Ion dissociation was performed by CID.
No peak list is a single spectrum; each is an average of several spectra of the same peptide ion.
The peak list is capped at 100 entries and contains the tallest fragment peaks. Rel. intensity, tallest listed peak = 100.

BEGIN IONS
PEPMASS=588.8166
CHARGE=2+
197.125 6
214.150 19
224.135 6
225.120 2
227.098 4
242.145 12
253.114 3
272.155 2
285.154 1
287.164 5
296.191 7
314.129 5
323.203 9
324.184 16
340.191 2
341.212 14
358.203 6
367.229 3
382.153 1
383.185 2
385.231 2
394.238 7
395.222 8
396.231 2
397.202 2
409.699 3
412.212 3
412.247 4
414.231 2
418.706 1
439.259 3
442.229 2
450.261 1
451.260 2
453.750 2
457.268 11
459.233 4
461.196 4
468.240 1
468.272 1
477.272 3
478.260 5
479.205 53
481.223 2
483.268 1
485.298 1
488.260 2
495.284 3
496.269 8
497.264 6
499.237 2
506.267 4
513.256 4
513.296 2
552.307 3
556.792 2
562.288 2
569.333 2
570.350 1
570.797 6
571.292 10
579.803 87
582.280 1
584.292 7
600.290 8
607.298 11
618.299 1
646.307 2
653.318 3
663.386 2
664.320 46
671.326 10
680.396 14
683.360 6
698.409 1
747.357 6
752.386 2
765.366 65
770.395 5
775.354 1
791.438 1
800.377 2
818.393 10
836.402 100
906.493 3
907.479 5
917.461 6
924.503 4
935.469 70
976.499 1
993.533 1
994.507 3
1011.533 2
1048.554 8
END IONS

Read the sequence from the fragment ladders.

Precursor record: m/z 588.8166 | charge 2+ | neutral mass 1175.619 Da.

y series from the C-terminal end, starting value H2O + H+ (19.018):
y2 253.114: +234.096 = a gap that could be A + Y, or F + S, or H + P
y3 382.153: +129.039 = E
y4 479.205: +97.052 = P
y5 607.298: +128.093 = K
y6 664.320: +57.022 = G
y7 765.366: +101.046 = T
y8 836.402: +71.036 = A
y9 935.469: +99.067 = V
y10 1048.554: +113.085 = L/I
Taking the last y ion from MH+ leaves 128.07 = Q

Beginning at a proton (1.007), read the b ions from the N-terminus:
b2 242.145: +241.138 = a gap that could be L/I + Q
b3 341.212: +99.067 = V
b4 412.247: +71.035 = A
b5 513.296: +101.049 = T
b7 698.409: +185.113 = a gap that could be G + K
b9 924.503: +226.094 = a gap that could be E + P
b10 1011.533: +87.030 = S
Spacing between the final b ion and MH+ minus water: 147.08 = F

The matched peptide reads QLVATGKPESF and has a calculated mass of 1175.619 Da. The mass differences alone cannot distinguish L from I.

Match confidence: high
What each peak is: 253.114 y2 +SF | 382.153 y3 +E | 479.205 y4 +P | 607.298 y5 +K | 664.320 y6 +G | 765.366 y7 +T | 383.185 y7^2 | 836.402 y8 +A | 418.706 y8^2 | 935.469 y9 +V | 468.240 y9^2 | 1048.554 y10 +L | 242.145 b2 +QL | 341.212 b3 +V | 412.247 b4 +A | 513.296 b5 +T | 698.409 b7 +GK | 924.503 b9 +PE | 1011.533 b10 +S | 506.267 b10^2 | 461.196 y4-H2O | 646.307 y6-H2O | 747.357 y7-H2O | 818.393 y8-H2O | 409.699 y8-H2O^2 | 917.461 y9-H2O | 459.233 y9-H2O^2 | 224.135 b2-H2O | 225.120 b2-NH3 | 323.203 b3-H2O | 324.184 b3-NH3 | 394.238 b4-H2O | 395.222 b4-NH3 | 495.284 b5-H2O | 496.269 b5-NH3 | 552.307 b6-H2O | 680.396 b7-H2O | 906.493 b9-H2O | 907.479 b9-NH3 | 453.750 b9-H2O^2 | 993.533 b10-H2O | 994.507 b10-NH3 | 497.264 b10-H2O^2 | 214.150 a2 | 485.298 a5 | 579.803 prec-H2O^2 | 227.098 int(PE) | 272.155 int(VAT) | 287.164 int(TGK) | 314.129 int(PES) | 358.203 int(ATGK) | 412.212 int(GKPE) | 442.229 int(KPES) | 396.231 b4-NH3 iso1